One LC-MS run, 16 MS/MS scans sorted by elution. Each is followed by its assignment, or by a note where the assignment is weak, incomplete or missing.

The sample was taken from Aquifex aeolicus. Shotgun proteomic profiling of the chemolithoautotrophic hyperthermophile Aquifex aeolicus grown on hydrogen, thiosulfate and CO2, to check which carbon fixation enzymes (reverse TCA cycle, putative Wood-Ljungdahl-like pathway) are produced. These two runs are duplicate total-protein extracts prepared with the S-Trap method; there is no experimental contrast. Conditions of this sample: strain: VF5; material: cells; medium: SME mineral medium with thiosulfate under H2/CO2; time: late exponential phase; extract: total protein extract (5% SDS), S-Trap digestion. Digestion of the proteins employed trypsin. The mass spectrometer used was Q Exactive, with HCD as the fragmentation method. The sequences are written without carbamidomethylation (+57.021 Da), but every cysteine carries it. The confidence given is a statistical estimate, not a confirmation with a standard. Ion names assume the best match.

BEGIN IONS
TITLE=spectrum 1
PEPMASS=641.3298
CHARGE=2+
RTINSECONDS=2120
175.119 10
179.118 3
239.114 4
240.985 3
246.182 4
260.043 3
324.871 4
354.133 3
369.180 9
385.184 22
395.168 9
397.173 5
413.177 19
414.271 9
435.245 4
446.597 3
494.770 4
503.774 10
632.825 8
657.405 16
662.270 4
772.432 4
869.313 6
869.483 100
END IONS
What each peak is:
y1 +R 175.119
y6 657.405
y7 +D 772.432
y8 +P 869.483
y8^2+ 435.245
y9^2+ +H 503.774
b4 413.177
y9-18^2+ 494.770
b4-18 395.168
a4 385.184
TH internal 239.114
Best match: SSTHPDVVNAVR
Match confidence: 90%

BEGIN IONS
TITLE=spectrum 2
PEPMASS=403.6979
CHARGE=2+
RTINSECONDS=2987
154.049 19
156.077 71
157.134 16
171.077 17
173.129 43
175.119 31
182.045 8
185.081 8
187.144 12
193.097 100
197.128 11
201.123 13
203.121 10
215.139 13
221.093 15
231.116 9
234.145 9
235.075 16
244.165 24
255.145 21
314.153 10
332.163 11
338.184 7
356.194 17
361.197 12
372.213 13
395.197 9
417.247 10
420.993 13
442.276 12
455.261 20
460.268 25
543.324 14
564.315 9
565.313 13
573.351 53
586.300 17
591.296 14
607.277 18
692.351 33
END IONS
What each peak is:
y1 +H 156.077
y2 +V 255.145
y3 +T 356.194
y4 +V 455.261
y5 +M 586.300
b2 +GY 221.093
y3-18 338.184
a2 193.097
MVT-18 internal 314.153
MVT internal 332.163
Best match: GYMVTVH
Match confidence: 99%

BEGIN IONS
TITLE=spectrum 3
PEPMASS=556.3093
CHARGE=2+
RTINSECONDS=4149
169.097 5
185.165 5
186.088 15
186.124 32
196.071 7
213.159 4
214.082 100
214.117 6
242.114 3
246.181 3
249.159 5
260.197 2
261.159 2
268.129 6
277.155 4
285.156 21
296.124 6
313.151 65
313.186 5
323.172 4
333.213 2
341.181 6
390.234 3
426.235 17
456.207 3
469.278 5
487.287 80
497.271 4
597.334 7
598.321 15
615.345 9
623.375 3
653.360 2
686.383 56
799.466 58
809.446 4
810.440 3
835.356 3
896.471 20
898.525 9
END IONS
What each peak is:
y2 +VK 246.181
y3 +S 333.213
y4 +G 390.234
y5 +P 487.287
y6 +Q 615.345
y7 +A 686.383
y8 +L 799.466
b2 +(fo)-GQ 214.082
b3 +V 313.151
b4 +L 426.235
b5 +A 497.271
y5-18 469.278
y6-18 597.334
y6-17 598.321
b2-18 196.071
b3-17 296.124
a2 186.088
a3 285.156
VL-28 internal 185.165
VL internal 213.159
PGS internal 242.114
LAQ internal 313.186
PGSV internal 341.181
Best match: (fo)-GQVLAQPGSVK
Match confidence: 85%

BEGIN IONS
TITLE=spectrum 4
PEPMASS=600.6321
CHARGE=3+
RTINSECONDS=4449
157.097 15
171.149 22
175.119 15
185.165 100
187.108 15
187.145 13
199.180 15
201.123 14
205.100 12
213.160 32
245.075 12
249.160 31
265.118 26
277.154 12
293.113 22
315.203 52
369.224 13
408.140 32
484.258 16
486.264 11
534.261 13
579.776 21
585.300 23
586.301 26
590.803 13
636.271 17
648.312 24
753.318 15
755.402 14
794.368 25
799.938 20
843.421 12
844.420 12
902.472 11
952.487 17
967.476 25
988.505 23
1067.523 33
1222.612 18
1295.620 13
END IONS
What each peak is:
y3 +PAK 315.203
y9 952.487
y10 +N(deam) 1067.523
y10^2+ 534.261
y11^2+ +L 590.803
y12 +D 1295.620
y12^2+ 648.312
y14^2+ +YE 794.368
b2 +VI 213.160
y2-17 201.123
a2 185.165
YED internal 408.140
Best match: VIYEDLN(deam)GNTHEVPAK
Match confidence: 90%

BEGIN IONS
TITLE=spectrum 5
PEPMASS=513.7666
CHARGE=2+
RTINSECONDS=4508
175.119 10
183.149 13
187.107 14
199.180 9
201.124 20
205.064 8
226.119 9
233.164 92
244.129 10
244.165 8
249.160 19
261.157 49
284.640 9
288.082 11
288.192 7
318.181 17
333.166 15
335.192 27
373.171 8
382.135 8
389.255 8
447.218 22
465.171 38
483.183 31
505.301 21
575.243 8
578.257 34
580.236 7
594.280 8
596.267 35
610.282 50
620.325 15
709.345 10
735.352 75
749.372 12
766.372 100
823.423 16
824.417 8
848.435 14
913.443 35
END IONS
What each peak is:
y4 447.218
y5 +Y 610.282
y6 +V 709.345
y8 +FG 913.443
b2 +LF 261.157
b3 +G 318.181
b7 766.372
y2-17 244.129
y3-17 373.171
a2 233.164
Best match: LFGVYGENK
Match confidence: 99%

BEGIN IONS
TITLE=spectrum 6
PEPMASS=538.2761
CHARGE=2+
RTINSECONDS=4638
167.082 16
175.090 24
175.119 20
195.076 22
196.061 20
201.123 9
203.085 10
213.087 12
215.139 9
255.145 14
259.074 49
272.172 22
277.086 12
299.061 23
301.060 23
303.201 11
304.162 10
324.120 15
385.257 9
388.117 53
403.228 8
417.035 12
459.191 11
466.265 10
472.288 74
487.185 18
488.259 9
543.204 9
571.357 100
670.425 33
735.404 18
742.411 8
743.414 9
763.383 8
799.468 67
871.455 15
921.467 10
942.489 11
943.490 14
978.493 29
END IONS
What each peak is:
y3 +GVK 303.201
y4 +Y 466.265
y6 +LY 742.411
y7 +E 871.455
y8 +A 942.489
b2 +MA 203.085
a2 175.090
y6 isotope 743.414
y8 isotope 943.490
Best match: MAELYYGVK isolated at M+2
Match confidence: 85%

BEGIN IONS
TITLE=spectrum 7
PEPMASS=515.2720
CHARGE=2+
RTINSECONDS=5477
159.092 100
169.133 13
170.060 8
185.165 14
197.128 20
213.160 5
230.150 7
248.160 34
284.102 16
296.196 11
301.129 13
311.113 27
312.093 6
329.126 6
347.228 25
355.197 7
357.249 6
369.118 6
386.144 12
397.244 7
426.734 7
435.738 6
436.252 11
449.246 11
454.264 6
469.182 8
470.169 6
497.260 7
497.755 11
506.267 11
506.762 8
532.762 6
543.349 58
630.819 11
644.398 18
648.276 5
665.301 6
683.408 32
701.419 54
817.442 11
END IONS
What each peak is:
y2 +TK 248.160
y3 +V 347.228
y5 +PV 543.349
y6 +T 644.398
y7 +G 701.419
b2 +(fo)-NW 329.126
b3 +G 386.144
y2-18 230.150
y7-18 683.408
y8-17^2+ 435.738
b2-18 311.113
b3-17 369.118
b4-18 469.182
b4-17 470.169
b6-18 665.301
a2 301.129
precursor-18^2+ 506.267
precursor-17^2+ 506.762
PV-28 internal 169.133
PV internal 197.128
PVV internal 296.196
GTPV internal 355.197
TPVV internal 397.244
Imm-W 159.092
Best match: (fo)-NWGTPVVTK
Match confidence: 80%

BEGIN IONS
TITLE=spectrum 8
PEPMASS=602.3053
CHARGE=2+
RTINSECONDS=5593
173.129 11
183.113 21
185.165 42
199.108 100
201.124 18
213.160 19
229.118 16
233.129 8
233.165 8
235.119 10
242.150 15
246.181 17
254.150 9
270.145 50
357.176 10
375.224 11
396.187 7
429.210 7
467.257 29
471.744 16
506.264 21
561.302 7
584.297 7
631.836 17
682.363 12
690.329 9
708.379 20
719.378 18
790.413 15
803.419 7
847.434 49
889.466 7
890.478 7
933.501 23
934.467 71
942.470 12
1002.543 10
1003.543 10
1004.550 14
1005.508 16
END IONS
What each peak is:
y2 +VK 246.181
y3 +E 375.224
y4 +M 506.264
y6 +NV 719.378
y7 +A 790.413
y8 +G 847.434
y9 +S 934.467
y10 +A 1005.508
b2 +(fo)-VA 199.108
b3 +A 270.145
b4 +S 357.176
b5-18 396.187
a3 242.150
EV-28 internal 201.124
EV internal 229.118
Best match: (fo)-VAASGANVMEVK
Match confidence: 90%

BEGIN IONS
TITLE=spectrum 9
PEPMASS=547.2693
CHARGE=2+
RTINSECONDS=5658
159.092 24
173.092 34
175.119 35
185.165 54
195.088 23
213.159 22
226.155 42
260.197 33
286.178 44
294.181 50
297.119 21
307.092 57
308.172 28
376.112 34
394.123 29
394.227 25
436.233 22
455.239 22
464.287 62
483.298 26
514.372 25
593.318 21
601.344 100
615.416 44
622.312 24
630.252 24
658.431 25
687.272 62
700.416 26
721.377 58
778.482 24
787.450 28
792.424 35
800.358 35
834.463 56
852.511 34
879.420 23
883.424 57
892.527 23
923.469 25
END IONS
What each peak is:
y2 +FK 294.181
y4 +GI 464.287
y5 +H 601.344
y6 +V 700.416
y7 +S 787.450
y7^2+ 394.227
b2 +(fo)-YD 307.092
b3 +S 394.123
b5 +VH 630.252
b6 +G 687.272
b7 +I 800.358
b3-18 376.112
HGI internal 308.172
HGIF internal 455.239
Best match: (fo)-YDSVHGIFK
Match confidence: 85%

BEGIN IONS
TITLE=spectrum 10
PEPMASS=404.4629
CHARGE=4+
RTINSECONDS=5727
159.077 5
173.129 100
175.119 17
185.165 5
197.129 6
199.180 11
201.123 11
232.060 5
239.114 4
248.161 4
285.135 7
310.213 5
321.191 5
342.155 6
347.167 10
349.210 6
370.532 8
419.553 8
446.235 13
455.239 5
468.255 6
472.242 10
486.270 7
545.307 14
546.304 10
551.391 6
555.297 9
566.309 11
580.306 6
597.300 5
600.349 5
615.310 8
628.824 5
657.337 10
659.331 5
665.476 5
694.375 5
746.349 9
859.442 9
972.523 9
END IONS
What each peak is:
y2 +TK 248.161
y3 +T 349.210
y4 +H 486.270
y5 +E 615.310
y6 +M 746.349
y7 +L 859.442
y8 +L 972.523
y9^2+ +H 555.297
y9^3+ 370.532
y10^2+ +F 628.824
y10^3+ 419.553
y11^2+ +G 657.337
y12^3+ +T 472.242
b2 +SI 201.123
y4-18 468.255
y5-18 597.300
a2 173.129
TG internal 159.077
HT internal 239.114
FH internal 285.135
GFH internal 342.155
GFHL internal 455.239
Best match: SITGFHLLMEHTTK
Match confidence: 99%

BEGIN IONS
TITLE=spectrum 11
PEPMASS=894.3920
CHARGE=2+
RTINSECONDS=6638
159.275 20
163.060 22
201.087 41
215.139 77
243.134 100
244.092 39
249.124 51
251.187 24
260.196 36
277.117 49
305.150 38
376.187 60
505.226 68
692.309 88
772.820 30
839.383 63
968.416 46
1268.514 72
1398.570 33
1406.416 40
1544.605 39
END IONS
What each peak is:
y2 +LK 260.196
y6 692.309
y7 +F 839.383
y8 +E 968.416
y11 +GNE 1268.514
y13^2+ +FE 772.820
b2 +IE 243.134
a2 215.139
NE internal 244.092
EF-28 internal 249.124
EF internal 277.117
Best match: IEFEGNEEFSDDDLK isolated at M+1
Match confidence: 90%

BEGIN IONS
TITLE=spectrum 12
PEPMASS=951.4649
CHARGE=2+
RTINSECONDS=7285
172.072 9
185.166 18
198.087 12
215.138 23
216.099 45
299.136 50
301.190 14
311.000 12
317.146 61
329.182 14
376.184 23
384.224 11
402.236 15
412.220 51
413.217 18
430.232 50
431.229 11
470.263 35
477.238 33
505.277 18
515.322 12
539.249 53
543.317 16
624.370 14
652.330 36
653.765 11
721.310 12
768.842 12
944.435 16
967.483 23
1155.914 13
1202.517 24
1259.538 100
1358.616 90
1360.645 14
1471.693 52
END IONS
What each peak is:
y3 +NDK 376.184
y4 +Y 539.249
y5 +L 652.330
y7 +EY 944.435
y9 +EE 1202.517
y10 +G 1259.538
y11 +V 1358.616
y12 +I 1471.693
b2 +TN 216.099
b3 +T 317.146
b4 +L 430.232
b5 +I 543.317
b2-18 198.087
b3-18 299.136
b4-18 412.220
b6-18 624.370
a4 402.236
a5 515.322
TL internal 215.138
NTL internal 329.182
Best match: TNTLIVGEEEYLYNDK isolated at M+1
Match confidence: 99%

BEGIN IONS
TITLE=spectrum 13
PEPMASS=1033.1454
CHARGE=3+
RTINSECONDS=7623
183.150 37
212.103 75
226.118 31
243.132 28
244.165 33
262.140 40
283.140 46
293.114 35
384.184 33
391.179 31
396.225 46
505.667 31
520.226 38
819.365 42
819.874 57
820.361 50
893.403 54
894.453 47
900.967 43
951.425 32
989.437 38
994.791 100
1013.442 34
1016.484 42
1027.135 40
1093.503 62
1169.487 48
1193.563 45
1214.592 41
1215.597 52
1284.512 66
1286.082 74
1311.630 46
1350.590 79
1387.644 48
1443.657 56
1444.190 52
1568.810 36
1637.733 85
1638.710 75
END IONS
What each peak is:
y2 +DK 262.140
y3 +E 391.179
y4 +E 520.226
y9 1169.487
y10 +N(deam) 1284.512
y13 +PQK 1637.733
y13^2+ 819.365
y22^2+ 1286.082
y23^2+ +E 1350.590
y26^3+ +PNA 994.791
b4 396.225
b13 1311.630
a2 183.150
PNA internal 283.140
y13^2+ isotope 819.874
Best match: LPNAEGESISLAEFPQKN(deam)EDEIYEEDK isolated at M+2
Match confidence: 85%

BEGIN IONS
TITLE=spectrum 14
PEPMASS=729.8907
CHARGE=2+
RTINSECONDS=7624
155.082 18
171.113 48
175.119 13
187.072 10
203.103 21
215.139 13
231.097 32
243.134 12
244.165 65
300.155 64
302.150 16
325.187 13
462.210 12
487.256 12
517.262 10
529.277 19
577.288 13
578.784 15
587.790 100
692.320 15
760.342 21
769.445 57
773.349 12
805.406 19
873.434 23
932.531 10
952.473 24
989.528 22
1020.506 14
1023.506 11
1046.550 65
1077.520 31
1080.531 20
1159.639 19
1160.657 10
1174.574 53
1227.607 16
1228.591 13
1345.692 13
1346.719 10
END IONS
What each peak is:
y2 +PK 244.165
y5 +DGT 517.262
y7 +NE 760.342
y8 +L 873.434
y9 +F 1020.506
y10 +G 1077.520
y11 +P 1174.574
y11^2+ 587.790
b2 +LG 171.113
y11-18^2+ 578.784
PGF internal 302.150
GLPG internal 325.187
PGFLN internal 529.277
Best match: LGLPGFLNEDGTPK isolated at M+1
Match confidence: 90%

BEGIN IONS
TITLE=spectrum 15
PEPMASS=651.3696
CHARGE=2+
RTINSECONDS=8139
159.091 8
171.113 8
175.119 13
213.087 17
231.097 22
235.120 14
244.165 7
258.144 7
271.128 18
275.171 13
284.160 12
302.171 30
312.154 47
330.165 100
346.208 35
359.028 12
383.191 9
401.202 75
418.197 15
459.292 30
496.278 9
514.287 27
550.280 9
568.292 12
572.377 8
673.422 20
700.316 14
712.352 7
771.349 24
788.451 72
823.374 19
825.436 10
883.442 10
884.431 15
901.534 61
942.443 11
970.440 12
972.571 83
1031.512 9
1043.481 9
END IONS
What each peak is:
y2 +QK 275.171
y3 +A 346.208
y4 +L 459.292
y5 +I 572.377
y6 +T 673.422
y7 +D 788.451
y8 +I 901.534
y9 +A 972.571
b2 +(fo)-TT 231.097
b3 +V 330.165
b4 +A 401.202
b5 +I 514.287
y2-17 258.144
b2-18 213.087
b3-18 312.154
b4-18 383.191
b5-18 496.278
b7-18 712.352
b8-18 825.436
a3 302.171
VA internal 171.113
Best match: (fo)-TTVAIDTILAQK
Match confidence: 90%

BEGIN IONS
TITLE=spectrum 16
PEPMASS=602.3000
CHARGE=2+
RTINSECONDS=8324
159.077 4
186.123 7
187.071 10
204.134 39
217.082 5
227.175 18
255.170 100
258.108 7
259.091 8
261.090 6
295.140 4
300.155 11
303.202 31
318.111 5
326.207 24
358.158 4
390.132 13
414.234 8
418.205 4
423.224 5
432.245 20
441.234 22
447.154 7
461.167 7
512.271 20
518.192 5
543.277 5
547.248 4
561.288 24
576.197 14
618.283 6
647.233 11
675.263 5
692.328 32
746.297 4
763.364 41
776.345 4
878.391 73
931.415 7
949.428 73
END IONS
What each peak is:
y2 +GK 204.134
y3 +V 303.202
y4 +E 432.245
y5 +E 561.288
y6 +M 692.328
y7 +A 763.364
y8 +D 878.391
y9 +A 949.428
b2 +(fo)-II 255.170
b3 +A 326.207
b4 +D 441.234
b5 +A 512.271
y2-18 186.123
y4-18 414.234
y5-18 543.277
y9-18 931.415
b4-18 423.224
a2 227.175
AD-28 internal 159.077
AD internal 187.071
ADA internal 258.108
EE internal 259.091
ME internal 261.090
IAD internal 300.155
DAM internal 318.111
EEV internal 358.158
MEE internal 390.132
DAME internal 447.154
AMEE internal 461.167
Best match: (fo)-IIADAMEEVGK
Match confidence: 90%